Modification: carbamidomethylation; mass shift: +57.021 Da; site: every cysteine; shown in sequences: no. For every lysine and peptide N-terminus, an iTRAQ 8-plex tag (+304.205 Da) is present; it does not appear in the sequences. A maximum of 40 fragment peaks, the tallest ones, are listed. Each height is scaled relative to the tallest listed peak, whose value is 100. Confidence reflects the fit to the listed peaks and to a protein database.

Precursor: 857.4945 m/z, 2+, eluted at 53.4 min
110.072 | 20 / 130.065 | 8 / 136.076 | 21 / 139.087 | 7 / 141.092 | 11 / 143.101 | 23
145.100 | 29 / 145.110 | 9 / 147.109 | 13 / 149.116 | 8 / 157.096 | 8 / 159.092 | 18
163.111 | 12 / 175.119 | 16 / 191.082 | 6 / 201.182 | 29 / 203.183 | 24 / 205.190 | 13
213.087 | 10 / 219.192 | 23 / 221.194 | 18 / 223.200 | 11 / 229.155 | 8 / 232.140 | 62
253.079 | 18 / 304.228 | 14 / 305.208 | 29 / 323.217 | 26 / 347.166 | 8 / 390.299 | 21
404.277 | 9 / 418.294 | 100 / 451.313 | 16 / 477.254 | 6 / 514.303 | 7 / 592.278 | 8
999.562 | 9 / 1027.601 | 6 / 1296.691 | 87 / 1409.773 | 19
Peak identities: 175.119: y1 +R, 232.140: y2 +G, 999.562: y10, 1296.691: y13 +PAE, 418.294: b1 +L, 390.299: a1
Potential peptides:
1) LPAEGVVQALAEGR (0.90)
Chemical formula: C68[13C]7H128N21[15N]O23; Error: +1.0 ppm; Protein match: tRNA isopentenyltransferase, mitochondrial (C7M84_023178, A0A3R7MJU5); Protein positions: 182-195; Species: Penaeus vannamei; Residues whose order the peaks leave open: P2-E4, G5-E12

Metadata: Organism of origin: Penaeus vannamei. The sample: material: hepatopancreas; treatment: white spot syndrome virus infection; time: 12 h post infection. Digested with trypsin. MS used: Q Exactive HF.